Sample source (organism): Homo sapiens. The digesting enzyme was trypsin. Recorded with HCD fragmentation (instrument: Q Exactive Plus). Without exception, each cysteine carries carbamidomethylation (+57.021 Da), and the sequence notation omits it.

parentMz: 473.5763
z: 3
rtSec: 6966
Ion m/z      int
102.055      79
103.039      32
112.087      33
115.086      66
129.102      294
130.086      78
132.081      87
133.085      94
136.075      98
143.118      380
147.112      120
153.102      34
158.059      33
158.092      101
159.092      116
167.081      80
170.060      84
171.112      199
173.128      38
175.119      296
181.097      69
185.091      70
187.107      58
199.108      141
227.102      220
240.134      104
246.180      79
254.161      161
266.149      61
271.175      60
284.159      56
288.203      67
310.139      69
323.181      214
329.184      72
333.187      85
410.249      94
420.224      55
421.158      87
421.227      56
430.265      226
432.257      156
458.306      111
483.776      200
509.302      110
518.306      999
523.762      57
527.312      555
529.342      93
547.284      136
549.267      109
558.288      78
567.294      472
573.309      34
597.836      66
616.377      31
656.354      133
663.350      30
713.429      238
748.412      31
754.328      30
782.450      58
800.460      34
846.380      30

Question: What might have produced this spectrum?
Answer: VADPRS[Phospho]PSAGILR, probability 0.99

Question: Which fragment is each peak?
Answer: 518.306 = y10-H3PO4++; 567.294 = y10++; 143.118 = a2; 175.119 = y1; 713.429 = y7; 171.112 = b2; 458.306 = y4; 158.092 = y1-NH3; 529.342 = y5; 421.158 = internal PRS[Phospho]; 558.288 = y10-H2O++; 288.203 = y2; 271.175 = y2-NH3; 782.450 = y8-H3PO4; 153.102 = b2-H2O; 112.087 = Imm-R-NH3; 616.377 = y6

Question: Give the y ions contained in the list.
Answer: y1, y2, y4, y5, y6, y7 and y10.

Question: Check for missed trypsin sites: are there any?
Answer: The count is 1, after R5.